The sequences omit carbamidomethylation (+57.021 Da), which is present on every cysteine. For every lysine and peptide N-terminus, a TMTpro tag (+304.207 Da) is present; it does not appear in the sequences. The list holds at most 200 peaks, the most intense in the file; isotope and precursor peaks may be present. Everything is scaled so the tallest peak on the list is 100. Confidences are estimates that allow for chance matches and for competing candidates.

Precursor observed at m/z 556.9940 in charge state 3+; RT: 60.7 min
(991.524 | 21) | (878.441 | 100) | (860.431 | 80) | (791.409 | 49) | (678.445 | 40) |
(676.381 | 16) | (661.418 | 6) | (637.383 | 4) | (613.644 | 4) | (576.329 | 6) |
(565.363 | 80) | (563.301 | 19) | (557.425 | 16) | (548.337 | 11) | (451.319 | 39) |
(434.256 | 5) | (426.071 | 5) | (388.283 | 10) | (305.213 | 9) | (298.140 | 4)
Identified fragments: b5 878.441; b5-18 860.431; y2 565.363; b4 791.409; y3 678.445; y1 451.319; b6 991.524; b2 563.301; b3 676.381; y2-17 548.337; intact tag 305.213; y3-17 661.418; b1 434.256
Rank 1: EEIDSILNK
Match probability: 0.99
PTMs: only the fixed ones
Theoretical neutral mass: 1667.9591 Da
Explained intensity: 91%
Neutral mass: 1667.960 Da

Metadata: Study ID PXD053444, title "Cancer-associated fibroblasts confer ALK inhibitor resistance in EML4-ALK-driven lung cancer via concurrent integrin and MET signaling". Species of origin: Homo sapiens. Recorded for this sample: run type: fraction series; extract: whole proteome (no phospho-enrichment); tmt channels: vehicle (DMSO) or ALK inhibitor (AL1), monoculture or coculture with fibroblasts, 4 replicates each; fraction: 13. The protease used was trypsin. Acquisition was done on Q Exactive.